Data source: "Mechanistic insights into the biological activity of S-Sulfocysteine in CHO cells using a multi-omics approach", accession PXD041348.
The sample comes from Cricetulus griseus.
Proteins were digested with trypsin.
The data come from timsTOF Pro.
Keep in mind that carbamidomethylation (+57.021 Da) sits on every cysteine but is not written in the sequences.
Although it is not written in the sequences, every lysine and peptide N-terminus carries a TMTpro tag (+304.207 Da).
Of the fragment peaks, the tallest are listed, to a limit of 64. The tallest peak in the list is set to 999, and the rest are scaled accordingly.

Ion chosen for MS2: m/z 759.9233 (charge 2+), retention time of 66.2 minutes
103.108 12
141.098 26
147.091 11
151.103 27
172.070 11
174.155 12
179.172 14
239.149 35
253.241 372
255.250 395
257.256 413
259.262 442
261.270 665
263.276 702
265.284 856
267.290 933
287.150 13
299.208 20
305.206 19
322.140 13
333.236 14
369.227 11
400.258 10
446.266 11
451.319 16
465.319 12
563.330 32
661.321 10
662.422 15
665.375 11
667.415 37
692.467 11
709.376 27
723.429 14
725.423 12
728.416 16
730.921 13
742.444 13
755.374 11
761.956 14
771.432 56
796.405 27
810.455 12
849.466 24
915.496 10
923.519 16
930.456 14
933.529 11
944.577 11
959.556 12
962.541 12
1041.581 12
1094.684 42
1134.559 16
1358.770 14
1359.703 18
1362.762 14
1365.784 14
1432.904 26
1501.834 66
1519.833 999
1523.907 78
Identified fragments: 451.319 y1 | 709.376 b4 | 723.429 y5 | 796.405 b5 | 810.455 y6
Proposed sequence: EGAFSGSGAK 25%
Precursor neutral mass: 1517.832 Da